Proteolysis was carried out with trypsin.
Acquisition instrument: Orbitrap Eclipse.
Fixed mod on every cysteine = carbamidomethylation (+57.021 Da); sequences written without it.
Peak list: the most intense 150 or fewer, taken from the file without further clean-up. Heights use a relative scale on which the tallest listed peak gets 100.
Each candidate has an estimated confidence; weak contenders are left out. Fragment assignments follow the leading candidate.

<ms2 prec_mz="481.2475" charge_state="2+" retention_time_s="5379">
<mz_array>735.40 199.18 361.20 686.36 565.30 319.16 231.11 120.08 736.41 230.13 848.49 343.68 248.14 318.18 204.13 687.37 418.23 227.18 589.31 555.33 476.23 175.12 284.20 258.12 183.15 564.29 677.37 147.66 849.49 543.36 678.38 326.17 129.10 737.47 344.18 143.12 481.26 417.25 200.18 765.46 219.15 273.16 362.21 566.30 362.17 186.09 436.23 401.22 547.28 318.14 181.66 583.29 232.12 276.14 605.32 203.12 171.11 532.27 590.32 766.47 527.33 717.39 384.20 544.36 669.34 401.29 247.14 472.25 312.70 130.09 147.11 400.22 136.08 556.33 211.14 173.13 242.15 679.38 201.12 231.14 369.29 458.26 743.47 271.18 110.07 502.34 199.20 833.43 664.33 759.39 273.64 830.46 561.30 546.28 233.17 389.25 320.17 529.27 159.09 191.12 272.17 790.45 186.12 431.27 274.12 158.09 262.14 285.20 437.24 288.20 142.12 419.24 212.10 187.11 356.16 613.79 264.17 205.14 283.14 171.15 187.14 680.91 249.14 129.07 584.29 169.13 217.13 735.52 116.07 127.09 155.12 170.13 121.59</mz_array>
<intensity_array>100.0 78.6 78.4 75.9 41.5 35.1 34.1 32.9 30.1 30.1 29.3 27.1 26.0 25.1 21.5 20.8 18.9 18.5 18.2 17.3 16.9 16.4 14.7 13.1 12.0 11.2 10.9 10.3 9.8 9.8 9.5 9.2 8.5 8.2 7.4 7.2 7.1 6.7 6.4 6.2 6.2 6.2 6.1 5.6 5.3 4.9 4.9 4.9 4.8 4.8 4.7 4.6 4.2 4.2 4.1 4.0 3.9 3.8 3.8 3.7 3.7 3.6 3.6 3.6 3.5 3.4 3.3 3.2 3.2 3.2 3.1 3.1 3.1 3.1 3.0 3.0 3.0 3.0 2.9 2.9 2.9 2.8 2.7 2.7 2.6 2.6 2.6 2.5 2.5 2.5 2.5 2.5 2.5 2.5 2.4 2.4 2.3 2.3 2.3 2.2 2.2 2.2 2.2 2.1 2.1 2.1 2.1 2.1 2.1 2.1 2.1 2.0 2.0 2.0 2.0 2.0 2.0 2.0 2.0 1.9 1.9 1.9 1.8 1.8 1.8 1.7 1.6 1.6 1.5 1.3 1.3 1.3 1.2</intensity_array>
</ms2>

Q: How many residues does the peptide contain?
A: 7 residues.

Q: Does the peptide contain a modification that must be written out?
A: None.

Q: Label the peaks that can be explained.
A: immonium F (120.08), y1-NH3+ (158.09), immonium W (159.09), y1+ (175.12), a2+ (248.14), a2+ 13C (249.14), b2-H2O+ (258.12), b2+ (276.14), PLD internal (326.17), y5++ (343.68), b3-NH3+ (356.16), y2+ (361.20), y2+ 13C (362.21), prec-H2O++ (472.25), y3+ (476.23), b5-H2O+ (583.29), b5-H2O+ 13C (584.29), y4+ (589.31), y5-NH3+ (669.34), y5+ (686.36), y5+ 13C (687.37), y6+ (833.43)

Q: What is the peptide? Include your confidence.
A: {"QFPLDWR": "near certain"}
Another precursor seems to contribute: ILGIFVDGK, charge 2, m/z 481.29; its peaks: y1+ (147.11), y2+ (204.13), b2+ (227.18), b3+ (284.20), y3+ (319.16), y4+ (418.23), y5+ (565.30), y6+ (678.38), y7+ (735.40), y8+ (848.49)